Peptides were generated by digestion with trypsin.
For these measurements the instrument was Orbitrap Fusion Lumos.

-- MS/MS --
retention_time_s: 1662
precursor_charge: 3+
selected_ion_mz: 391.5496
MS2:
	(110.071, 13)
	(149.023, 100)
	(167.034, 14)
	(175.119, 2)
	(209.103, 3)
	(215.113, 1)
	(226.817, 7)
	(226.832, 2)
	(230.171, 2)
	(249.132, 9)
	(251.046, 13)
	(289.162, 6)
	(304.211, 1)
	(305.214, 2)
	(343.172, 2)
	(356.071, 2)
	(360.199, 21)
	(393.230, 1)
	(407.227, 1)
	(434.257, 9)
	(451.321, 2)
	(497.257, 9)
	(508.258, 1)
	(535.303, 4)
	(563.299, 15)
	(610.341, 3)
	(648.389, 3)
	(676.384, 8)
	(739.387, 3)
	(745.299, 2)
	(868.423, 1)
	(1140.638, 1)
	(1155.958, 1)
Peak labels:
175.119: y1
289.162: y3
360.199: y4
497.257: y5
249.132: y5(2+)
610.341: y6
739.387: y7
434.257: b1
563.299: b2
676.384: b3
407.227: b4(2+)
215.113: y2-17
343.172: y4-17
535.303: a2
648.389: a3
209.103: HA internal
110.071: Imm-H
305.214: tag ion
Possible peptides:
  [TMTpro]-Q[Deamidated]ELHAGGR | secure
Chemical formula: C43[13C]7H82N14[15N]2O16; Theoretical neutral mass: 1171.6270 Da; Mass error: -0.0 ppm; Intensity explained: 43%; Backbone bonds with an ion: 6 of 7; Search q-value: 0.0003; Observed mass: 1171.627 Da